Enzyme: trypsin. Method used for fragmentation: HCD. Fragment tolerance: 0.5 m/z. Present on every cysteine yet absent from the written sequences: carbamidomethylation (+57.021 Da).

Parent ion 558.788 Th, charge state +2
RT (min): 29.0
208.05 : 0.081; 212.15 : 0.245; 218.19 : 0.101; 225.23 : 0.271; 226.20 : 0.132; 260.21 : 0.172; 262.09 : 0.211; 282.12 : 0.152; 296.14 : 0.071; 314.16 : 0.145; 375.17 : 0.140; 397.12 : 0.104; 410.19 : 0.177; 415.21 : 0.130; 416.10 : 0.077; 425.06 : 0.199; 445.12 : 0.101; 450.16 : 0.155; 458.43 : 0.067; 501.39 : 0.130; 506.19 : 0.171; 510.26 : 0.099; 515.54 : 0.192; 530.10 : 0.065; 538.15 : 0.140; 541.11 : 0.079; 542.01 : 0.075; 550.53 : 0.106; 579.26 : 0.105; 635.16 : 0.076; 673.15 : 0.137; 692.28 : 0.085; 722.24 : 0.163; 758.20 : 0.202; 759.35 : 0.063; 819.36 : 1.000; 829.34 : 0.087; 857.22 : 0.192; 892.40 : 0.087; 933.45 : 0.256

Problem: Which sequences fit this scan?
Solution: DGDHIYGVIK - 99%

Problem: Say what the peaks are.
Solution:
y2: 260.21
a4: 397.12
y7^2: 415.21
b4: 425.06
y9^2: 501.39
b5: 538.15
y5: 579.26
y6: 692.28
b7: 758.20
b7 M+1: 759.35
y7: 829.34
b8: 857.22

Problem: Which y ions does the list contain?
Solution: y2, y5, y6, y7 and y9.

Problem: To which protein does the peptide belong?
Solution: Mycosubtilin synthase subunit A (mycA, Q9R9J1), residues 920 to 929 (other genes whose proteins hold it: 11).

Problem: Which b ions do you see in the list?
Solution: b4, b5, b7 and b8.

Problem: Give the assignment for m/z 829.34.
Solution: At m/z 829.34 the ion is y7, which denotes the last 7 residues (HIYGVIK), charge 1+.